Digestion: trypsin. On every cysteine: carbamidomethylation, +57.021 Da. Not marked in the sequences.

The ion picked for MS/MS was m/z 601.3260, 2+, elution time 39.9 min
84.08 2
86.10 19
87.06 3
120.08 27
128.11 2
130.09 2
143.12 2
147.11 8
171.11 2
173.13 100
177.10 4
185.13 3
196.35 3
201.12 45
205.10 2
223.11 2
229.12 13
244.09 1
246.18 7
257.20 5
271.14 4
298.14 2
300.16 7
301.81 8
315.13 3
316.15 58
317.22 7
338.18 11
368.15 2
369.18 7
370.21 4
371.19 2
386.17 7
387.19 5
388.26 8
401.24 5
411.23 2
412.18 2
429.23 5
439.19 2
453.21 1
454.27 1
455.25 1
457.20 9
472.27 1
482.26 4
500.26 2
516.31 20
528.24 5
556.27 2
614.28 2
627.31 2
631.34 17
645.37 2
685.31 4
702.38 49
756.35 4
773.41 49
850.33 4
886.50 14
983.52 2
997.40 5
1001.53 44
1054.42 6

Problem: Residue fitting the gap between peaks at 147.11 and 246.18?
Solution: The step is 99.07; valine (V) has residue mass 99.07 and matches it.

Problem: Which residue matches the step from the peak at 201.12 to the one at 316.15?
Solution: They sit 115.03 apart, and that matches aspartate (D) (residue mass 115.03).

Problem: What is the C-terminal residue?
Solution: The residue is lysine (K).

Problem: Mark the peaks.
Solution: 147.11 y1; 246.18 y2; 317.22 y3; 388.26 y4; 516.31 y6; 631.34 y7; 702.38 y8; 773.41 y9; 886.50 y10; 1001.53 y11; 201.12 b2; 316.15 b3; 429.23 b4; 130.09 y1-NH3; 983.52 y11-H2O; 298.14 b3-H2O; 411.23 b4-H2O; 482.26 b5-H2O; 173.13 a2; 401.24 a4; 143.12 internal AV-CO; 171.11 internal AV; 185.13 internal LA; 229.12 internal ID; 244.09 internal ADG; 271.14 internal GAAA; 300.16 internal DLA; 315.13 internal AADG; 371.19 internal DLAA; 84.08 imm. K-NH3; 86.10 imm. L/I

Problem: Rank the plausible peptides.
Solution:
- SIDLAADGAAAVK | 0.99

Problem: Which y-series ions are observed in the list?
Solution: y1, y2, y3, y4, y6, y7, y8, y9, y10 and y11.